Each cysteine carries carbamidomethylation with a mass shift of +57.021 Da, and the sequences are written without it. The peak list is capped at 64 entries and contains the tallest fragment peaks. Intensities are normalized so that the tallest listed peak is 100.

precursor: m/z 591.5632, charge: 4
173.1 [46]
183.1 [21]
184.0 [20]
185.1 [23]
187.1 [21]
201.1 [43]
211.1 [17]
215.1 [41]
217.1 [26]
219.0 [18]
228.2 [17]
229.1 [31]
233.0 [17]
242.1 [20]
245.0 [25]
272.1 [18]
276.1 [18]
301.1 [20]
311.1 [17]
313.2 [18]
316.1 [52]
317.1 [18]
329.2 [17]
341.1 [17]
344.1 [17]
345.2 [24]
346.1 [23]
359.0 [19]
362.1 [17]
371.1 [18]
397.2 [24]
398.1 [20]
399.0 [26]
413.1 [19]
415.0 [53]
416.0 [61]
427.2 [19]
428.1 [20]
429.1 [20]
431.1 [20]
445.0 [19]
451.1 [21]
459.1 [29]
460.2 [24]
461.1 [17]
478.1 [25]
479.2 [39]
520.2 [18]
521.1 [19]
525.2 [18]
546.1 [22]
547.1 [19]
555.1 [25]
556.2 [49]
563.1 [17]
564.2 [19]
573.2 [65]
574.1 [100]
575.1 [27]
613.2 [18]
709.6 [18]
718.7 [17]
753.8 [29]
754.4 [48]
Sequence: SLDLDSIIAEVKAQYE[+14.0157]DIAQK - less likely, 15%; alternatively SLDLDSIIAE[+14.0157]VKAQYEDIAQK - less likely, 10%
The fragments leave the site open.
Precursor neutral mass: 2362.224 Da
Fragment annotation, taking the likeliest candidate: 346.1 -> y(3); 459.1 -> y(4); 574.1 -> y(5); 479.2 -> y(12)^3; 754.4 -> y(13)^2; 201.1 -> b(2); 316.1 -> b(3); 429.1 -> b(4); 613.2 -> b(6)-18; 173.1 -> a(2); 575.1 -> y(5) iso1

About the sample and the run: The sample was sourced from Homo sapiens. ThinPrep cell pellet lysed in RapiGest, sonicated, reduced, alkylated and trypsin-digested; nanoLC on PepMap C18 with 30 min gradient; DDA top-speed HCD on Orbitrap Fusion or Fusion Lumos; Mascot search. Conditions of this sample: material: cervical cytology cells (ThinPrep liquid-based sample); method: Orbitrap Fusion Lumos, DDA. The peptides result from digestion with trypsin. Fragments were measured at unit resolution, so match them within 0.5 m/z.